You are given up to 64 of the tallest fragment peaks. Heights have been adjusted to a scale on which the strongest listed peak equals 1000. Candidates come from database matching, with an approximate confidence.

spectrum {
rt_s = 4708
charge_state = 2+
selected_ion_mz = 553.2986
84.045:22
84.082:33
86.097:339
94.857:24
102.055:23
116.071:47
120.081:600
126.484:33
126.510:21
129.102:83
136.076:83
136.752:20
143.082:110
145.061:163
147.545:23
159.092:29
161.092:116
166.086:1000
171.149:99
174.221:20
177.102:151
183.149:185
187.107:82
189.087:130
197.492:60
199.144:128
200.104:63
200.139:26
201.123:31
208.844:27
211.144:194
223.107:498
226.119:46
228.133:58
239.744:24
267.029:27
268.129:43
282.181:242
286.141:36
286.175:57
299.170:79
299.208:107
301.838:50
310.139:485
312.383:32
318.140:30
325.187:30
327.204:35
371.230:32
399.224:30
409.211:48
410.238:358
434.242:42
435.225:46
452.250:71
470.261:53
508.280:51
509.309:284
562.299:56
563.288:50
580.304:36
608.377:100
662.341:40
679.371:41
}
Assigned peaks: 166.086 y1+, 223.107 y2+, 310.139 y3+, 409.211 y4+, 508.280 y5+, 189.087 b2+, 286.141 b3+, 399.224 b4+, 470.261 b5+, 268.129 b3-H2O+, 452.250 b5-H2O+, 580.304 b6-H2O+, 679.371 b7-H2O+, 161.092 a2+, 371.230 a4+, 145.061 SG internal, 171.149 VV-CO internal, 183.149 PL-CO internal, 187.107 VS internal, 199.144 VV internal, 200.104 AQ internal, 200.139 QV-CO internal, 211.144 PL internal, 228.133 QV internal, 282.181 PLA internal, 286.175 VVS internal, 299.170 AQV internal, 327.204 QVV internal, 410.238 PLAQ internal, 509.309 PLAQV internal, 608.377 PLAQVV internal, 84.045 immonium Q-NH3, 86.097 immonium L/I, 120.081 immonium F
Sequence: STPLAQVVSGF
Est. probability: 0.99
Modifications: none
Precursor error: +1.0 ppm
Share of listed intensity explained: 81%
Backbone bonds with an ion: 9 of 10
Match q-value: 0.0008
From protein: Ribosome maturation protein SDO1/SBDS N-terminal domain-containing protein (SMACR_04847, A5AC82)
Residues: 37-47
Taxon: Sordaria macrospora
Termini: one end was not made by the enzyme
Residues whose order the peaks leave open: S1-T2

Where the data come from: The biological source of the sample is Sordaria macrospora. Experimental condition: strain: R19027 (wild type); genotype: wild type; genome: PRJNA391581; material: mycelium; time: 7 days; medium: BMM liquid medium; method: trypsin digestion, pH 8. Digestion protease: trypsin.